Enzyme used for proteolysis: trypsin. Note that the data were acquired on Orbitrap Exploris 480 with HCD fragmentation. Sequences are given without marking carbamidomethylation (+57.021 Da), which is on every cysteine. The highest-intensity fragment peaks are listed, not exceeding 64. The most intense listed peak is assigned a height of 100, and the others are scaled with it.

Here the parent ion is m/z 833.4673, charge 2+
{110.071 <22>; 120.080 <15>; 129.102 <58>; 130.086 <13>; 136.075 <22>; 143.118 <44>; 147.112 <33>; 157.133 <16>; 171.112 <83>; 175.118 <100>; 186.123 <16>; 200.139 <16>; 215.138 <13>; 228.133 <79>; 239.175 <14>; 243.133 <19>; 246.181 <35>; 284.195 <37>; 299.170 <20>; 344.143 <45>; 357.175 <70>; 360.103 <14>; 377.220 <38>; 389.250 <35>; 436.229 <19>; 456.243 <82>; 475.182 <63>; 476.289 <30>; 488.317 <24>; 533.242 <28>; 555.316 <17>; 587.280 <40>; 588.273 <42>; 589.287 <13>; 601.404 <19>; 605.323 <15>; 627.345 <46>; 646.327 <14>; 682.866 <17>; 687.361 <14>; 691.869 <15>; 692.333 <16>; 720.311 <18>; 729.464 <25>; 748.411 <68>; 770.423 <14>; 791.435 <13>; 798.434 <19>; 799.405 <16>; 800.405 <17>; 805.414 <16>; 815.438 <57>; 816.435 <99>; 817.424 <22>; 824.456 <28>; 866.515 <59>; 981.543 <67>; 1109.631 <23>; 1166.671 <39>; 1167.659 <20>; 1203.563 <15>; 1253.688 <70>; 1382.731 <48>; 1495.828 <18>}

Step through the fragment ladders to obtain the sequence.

The 2+ precursor at m/z 833.4673 corresponds to a neutral mass of 1664.920 Da.

Reading from the C-terminal end, the y series starts at water plus a proton (19.018):
y1 175.118: +156.100 = R
y3 389.250: +214.132 = a gap that fits L/I + T (order open)
y4 488.317: +99.067 = V
y5 601.404: +113.087 = L/I
y6 729.464: +128.060 = Q
y7 866.515: +137.051 = H
y8 981.543: +115.028 = D
y9 1109.631: +128.088 = K
y10 1166.671: +57.040 = G
y11 1253.688: +87.017 = S
y12 1382.731: +129.043 = E
y13 1495.828: +113.097 = L/I
From the final y ion to the whole peptide (MH+): 170.10 = a gap that fits A + V, or G + L/I (order open)

With a proton (1.007) as the starting point, the b ladder from the N-terminus reads:
b2 171.112: +170.105 = a gap that fits A + V, or G + L/I (order open)
b3 284.195: +113.083 = L/I
b ion 800.405: +516.210 = residues left unassigned

From these steps alone: <170.105>LESGKDHQLV<214.132>R. Each L may be isoleucine.

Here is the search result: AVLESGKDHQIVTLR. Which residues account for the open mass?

170.105: AV, 170.106 by calculation
214.132: TL, 214.132 by calculation
Calculated mass 1664.921 Da; observed 1664.920 Da.

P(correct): 99%
Fragment annotation: [(110.07, "imm(H)"), (143.12, "a2"), (171.11, "b2"), (175.12, "y1"), (186.12, "internal GK"), (215.14, "internal TL"), (243.13, "internal LE"), (284.20, "b3"), (389.25, "y3"), (488.32, "y4"), (555.32, "y9(2+)"), (601.40, "y5"), (627.35, "y11(2+)"), (682.87, "y12-18(2+)"), (691.87, "y12(2+)"), (729.46, "y6"), (748.41, "y13(2+)"), (800.41, "b8"), (824.46, "parent-18(2+)"), (866.52, "y7"), (981.54, "y8"), (1109.63, "y9"), (1166.67, "y10"), (1253.69, "y11"), (1382.73, "y12"), (1495.83, "y13")]